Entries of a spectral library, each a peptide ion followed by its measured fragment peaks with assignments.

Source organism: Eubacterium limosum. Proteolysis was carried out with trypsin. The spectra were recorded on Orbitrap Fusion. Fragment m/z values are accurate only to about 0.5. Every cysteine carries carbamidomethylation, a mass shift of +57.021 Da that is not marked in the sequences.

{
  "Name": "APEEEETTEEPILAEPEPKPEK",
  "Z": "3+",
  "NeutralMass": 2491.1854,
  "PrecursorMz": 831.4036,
  "Mz": [373.4,412.8,443.2,568.9,598.3,622.3,674.9,725.9,730.4,735.3,738.9,739.7,743.6,757.1,765.1,766.1,768.0,770.2,779.2,783.0,784.1,785.9,787.6,793.7,794.4,795.8,797.0,799.2,799.9,803.6,805.1,807.8,808.5,812.7,814.1,815.0,819.8,820.5,822.6,824.6,825.5,846.7,854.3,905.1,953.5,969.2,997.7,1024.5,1025.5,1033.9,1093.3,1098.3,1099.3,1137.6,1145.2,1146.5,1147.5,1162.6,1163.6,1348.5,1355.6,1356.5,1452.9,1454.8],
  "height": [0.077,0.093,0.076,0.080,0.086,0.101,0.330,0.099,0.149,0.113,0.086,0.095,0.089,0.206,0.081,0.155,0.077,0.097,0.259,0.301,0.087,0.184,0.165,0.173,0.124,0.169,0.224,0.128,0.134,0.200,0.182,0.181,0.448,0.245,1.000,0.273,0.099,0.152,0.085,0.258,0.345,0.151,0.206,0.108,0.185,0.403,0.091,0.283,0.166,0.211,0.124,0.524,0.138,0.168,0.280,0.156,0.080,0.139,0.287,0.125,0.089,0.085,0.086,0.083],
  "label": ["y3","y7++","","","y5","","","b13-H2O++","","b13++","y13++","","","","","","","","","","","","","","","","","","","y14++","","","","","","","","","","y7","precursor-H2O+++","","y15++","","y8","y17++","","y9","y9 iso1","y18++","","y19++","","y10","","","","y20++","","","b12","b12 iso1","",""]
}
Match confidence: 0.99